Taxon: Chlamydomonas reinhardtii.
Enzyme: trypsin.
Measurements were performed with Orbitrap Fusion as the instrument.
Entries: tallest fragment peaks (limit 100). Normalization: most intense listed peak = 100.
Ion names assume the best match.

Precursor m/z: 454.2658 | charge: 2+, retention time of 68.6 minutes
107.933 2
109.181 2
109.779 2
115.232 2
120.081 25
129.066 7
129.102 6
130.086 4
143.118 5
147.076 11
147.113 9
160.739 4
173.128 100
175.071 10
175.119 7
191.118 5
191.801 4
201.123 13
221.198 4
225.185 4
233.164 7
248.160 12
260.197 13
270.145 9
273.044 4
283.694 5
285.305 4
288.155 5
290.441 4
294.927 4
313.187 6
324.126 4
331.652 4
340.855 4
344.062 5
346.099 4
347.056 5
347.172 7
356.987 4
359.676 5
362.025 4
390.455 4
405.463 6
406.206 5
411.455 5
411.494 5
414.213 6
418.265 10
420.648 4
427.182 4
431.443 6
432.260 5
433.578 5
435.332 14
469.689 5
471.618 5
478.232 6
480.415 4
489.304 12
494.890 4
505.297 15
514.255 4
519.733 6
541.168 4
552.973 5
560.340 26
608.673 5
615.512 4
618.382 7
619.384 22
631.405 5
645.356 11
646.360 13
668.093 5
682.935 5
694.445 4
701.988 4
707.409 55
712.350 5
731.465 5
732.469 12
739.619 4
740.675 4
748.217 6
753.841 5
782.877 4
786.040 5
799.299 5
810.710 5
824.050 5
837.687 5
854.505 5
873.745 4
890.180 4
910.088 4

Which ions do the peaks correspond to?
173.128 a(2), 707.409 y(7), 560.340 y(6), 120.081 immonium F, 201.123 b(2), 248.160 y(2), 489.304 y(5), 418.265 y(4), 147.113 y(1), 347.172 internal FAAG, 129.102 y(1)-18, 313.187 internal AAGI, 130.086 y(1)-17

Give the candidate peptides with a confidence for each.
SLFAAGITK
Confidence: 0.99